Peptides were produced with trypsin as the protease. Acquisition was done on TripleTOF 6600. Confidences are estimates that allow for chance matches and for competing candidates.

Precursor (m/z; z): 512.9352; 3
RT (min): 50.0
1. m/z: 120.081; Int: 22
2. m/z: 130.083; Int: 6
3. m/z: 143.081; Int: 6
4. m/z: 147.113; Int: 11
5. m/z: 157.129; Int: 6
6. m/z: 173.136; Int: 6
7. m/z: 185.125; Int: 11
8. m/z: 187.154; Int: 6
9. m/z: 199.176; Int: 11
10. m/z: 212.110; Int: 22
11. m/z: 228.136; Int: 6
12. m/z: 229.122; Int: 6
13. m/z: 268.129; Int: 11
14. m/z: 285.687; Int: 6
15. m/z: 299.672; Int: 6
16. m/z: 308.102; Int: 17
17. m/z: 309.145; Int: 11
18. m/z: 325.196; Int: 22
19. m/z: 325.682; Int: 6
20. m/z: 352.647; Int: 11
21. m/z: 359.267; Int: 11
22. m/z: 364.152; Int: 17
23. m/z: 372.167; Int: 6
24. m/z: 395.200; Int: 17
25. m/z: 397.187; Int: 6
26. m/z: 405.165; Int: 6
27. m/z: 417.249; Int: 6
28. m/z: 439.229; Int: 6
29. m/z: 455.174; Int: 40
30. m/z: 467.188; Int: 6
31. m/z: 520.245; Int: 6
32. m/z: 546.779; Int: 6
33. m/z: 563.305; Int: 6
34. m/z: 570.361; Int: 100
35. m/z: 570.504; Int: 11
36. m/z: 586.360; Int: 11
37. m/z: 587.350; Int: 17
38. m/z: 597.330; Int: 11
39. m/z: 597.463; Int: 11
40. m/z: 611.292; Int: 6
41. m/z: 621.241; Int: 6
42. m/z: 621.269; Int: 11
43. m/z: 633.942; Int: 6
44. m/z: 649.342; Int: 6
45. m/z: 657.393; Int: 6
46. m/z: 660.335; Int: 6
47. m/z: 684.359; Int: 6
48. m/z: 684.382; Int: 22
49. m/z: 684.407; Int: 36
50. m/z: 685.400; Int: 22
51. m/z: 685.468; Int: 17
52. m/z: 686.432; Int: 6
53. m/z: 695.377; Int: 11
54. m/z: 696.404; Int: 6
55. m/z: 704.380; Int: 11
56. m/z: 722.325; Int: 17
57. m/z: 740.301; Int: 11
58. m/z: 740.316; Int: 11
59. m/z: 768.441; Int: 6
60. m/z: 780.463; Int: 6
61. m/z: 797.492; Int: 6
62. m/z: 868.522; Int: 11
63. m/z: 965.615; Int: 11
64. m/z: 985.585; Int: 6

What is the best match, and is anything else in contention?
FC[Carbamidomethyl]FPSTLNPNLVK
Confidence in the match: high, 99%

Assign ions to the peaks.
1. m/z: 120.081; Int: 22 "F immonium"
2. m/z: 130.083; Int: 6 "y1-17"
3. m/z: 143.081; Int: 6 "unassigned"
4. m/z: 147.113; Int: 11 "y1"
5. m/z: 157.129; Int: 6 "unassigned"
6. m/z: 173.136; Int: 6 "unassigned"
7. m/z: 185.125; Int: 11 "unassigned"
8. m/z: 187.154; Int: 6 "unassigned"
9. m/z: 199.176; Int: 11 "unassigned"
10. m/z: 212.110; Int: 22 "unassigned"
11. m/z: 228.136; Int: 6 "unassigned"
12. m/z: 229.122; Int: 6 "unassigned"
13. m/z: 268.129; Int: 11 "unassigned"
14. m/z: 285.687; Int: 6 "y5(2+)"
15. m/z: 299.672; Int: 6 "unassigned"
16. m/z: 308.102; Int: 17 "b2"
17. m/z: 309.145; Int: 11 "unassigned"
18. m/z: 325.196; Int: 22 "unassigned"
19. m/z: 325.682; Int: 6 "unassigned"
20. m/z: 352.647; Int: 11 "unassigned"
21. m/z: 359.267; Int: 11 "y3"
22. m/z: 364.152; Int: 17 "unassigned"
23. m/z: 372.167; Int: 6 "unassigned"
24. m/z: 395.200; Int: 17 "unassigned"
25. m/z: 397.187; Int: 6 "unassigned"
26. m/z: 405.165; Int: 6 "int C[Carbamidomethyl]FP"
27. m/z: 417.249; Int: 6 "unassigned"
28. m/z: 439.229; Int: 6 "int LNPN"
29. m/z: 455.174; Int: 40 "b3"
30. m/z: 467.188; Int: 6 "unassigned"
31. m/z: 520.245; Int: 6 "unassigned"
32. m/z: 546.779; Int: 6 "unassigned"
33. m/z: 563.305; Int: 6 "unassigned"
34. m/z: 570.361; Int: 100 "y5"
35. m/z: 570.504; Int: 11 "unassigned"
36. m/z: 586.360; Int: 11 "unassigned"
37. m/z: 587.350; Int: 17 "unassigned"
38. m/z: 597.330; Int: 11 "unassigned"
39. m/z: 597.463; Int: 11 "unassigned"
40. m/z: 611.292; Int: 6 "unassigned"
41. m/z: 621.241; Int: 6 "b5-18"
42. m/z: 621.269; Int: 11 "unassigned"
43. m/z: 633.942; Int: 6 "unassigned"
44. m/z: 649.342; Int: 6 "unassigned"
45. m/z: 657.393; Int: 6 "unassigned"
46. m/z: 660.335; Int: 6 "unassigned"
47. m/z: 684.359; Int: 6 "unassigned"
48. m/z: 684.382; Int: 22 "unassigned"
49. m/z: 684.407; Int: 36 "y6"
50. m/z: 685.400; Int: 22 "y6 13C"
51. m/z: 685.468; Int: 17 "unassigned"
52. m/z: 686.432; Int: 6 "unassigned"
53. m/z: 695.377; Int: 11 "y12(2+)"
54. m/z: 696.404; Int: 6 "unassigned"
55. m/z: 704.380; Int: 11 "unassigned"
56. m/z: 722.325; Int: 17 "b6-18"
57. m/z: 740.301; Int: 11 "b6"
58. m/z: 740.316; Int: 11 "unassigned"
59. m/z: 768.441; Int: 6 "unassigned"
60. m/z: 780.463; Int: 6 "y7-17"
61. m/z: 797.492; Int: 6 "y7"
62. m/z: 868.522; Int: 11 "unassigned"
63. m/z: 965.615; Int: 11 "unassigned"
64. m/z: 985.585; Int: 6 "y9"

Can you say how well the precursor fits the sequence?
Calculated m/z 512.9342 implies an error of +2.0 ppm.

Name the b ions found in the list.
b2, b3 and b6.